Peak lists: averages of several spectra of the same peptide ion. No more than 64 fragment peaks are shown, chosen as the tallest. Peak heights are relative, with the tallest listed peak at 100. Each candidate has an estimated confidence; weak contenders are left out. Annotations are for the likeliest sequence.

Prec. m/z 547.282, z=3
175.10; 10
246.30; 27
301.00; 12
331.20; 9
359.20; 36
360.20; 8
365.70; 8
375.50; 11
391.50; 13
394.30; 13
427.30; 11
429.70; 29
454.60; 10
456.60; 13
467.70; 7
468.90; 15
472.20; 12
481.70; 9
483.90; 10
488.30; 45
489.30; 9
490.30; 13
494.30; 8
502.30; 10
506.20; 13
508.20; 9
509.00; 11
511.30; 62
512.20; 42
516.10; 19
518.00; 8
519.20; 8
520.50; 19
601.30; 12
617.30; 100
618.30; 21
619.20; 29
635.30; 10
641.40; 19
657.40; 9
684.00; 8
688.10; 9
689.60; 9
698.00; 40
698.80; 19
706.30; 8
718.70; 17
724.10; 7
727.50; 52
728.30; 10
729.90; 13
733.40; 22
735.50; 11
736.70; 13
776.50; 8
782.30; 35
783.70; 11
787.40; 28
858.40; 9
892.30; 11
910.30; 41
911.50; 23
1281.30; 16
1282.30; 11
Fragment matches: y1 at 175.10 | y2 at 246.30 | y4 at 488.30 | y5 at 617.30 | y6(2+) at 365.70 | y7 at 787.40 | y7(2+) at 394.30 | y8 at 858.40 | y8(2+) at 429.70 | y9(2+) at 511.30 | y13(2+) at 727.50 | b5 at 506.20 | b6 at 619.20 | b7 at 782.30 | b8(2+) at 427.30 | b9 at 910.30 | b13(2+) at 698.00 | b14(2+) at 733.40 | b6-H2O at 601.30 | b14-H2O(2+) at 724.10 | y3 or b4 at 359.20 | y11(2+) or b12(2+) at 641.40 | y4 M+1 at 489.30 | y5 M+1 at 618.30
Peptide: SVGDFLYAGLEELAR
Reliability: confident
PTMs: none; Chemical formula: C74H114N18O24; Calculated monoisotopic mass: 1638.8253 Da; Bonds covered: 10 of 14; Protein match: 4-aminobutyrate aminotransferase (uga1, O13837); Residues: 386-400

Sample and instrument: organism=Schizosaccharomyces pombe. These are CID spectra. Fragment tolerance: 0.5 m/z.